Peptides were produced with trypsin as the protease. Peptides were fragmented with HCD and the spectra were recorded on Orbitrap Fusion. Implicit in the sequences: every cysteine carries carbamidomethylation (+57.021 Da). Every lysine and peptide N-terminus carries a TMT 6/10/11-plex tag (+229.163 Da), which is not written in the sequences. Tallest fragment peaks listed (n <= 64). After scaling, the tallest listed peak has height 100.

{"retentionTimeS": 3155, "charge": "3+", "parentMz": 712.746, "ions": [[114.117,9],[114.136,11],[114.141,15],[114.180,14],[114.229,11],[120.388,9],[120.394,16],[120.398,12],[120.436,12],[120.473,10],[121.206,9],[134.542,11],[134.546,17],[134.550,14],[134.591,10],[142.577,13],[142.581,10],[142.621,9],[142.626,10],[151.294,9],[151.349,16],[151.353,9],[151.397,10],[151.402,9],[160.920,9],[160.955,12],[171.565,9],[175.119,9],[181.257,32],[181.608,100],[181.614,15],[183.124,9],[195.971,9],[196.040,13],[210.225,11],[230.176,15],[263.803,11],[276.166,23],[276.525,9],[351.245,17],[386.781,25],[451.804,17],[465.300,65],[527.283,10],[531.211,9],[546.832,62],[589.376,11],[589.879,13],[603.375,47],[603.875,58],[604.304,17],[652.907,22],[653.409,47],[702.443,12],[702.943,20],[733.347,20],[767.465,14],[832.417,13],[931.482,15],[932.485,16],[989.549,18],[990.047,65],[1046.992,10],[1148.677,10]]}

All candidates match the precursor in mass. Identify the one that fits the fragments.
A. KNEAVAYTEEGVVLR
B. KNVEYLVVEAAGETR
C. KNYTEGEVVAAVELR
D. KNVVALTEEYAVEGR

B
Matched fragment ions of the b and y series: 2 for A, 12 for B, 2 for C and 2 for D.

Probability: 99%
Fragment ions: b4^2+ = 465.30; b5^2+ = 546.83; b6^2+ iso1 = 603.88; b6^2+ = 603.38; y2 = 276.17; b7^2+ = 652.91; y7 = 733.35; b8^2+ iso1 = 702.94; y6 = 604.30; b2^2+ = 351.25; y9 iso1 = 932.49; y9 = 931.48; y8 = 832.42; b8^2+ = 702.44; y1 = 175.12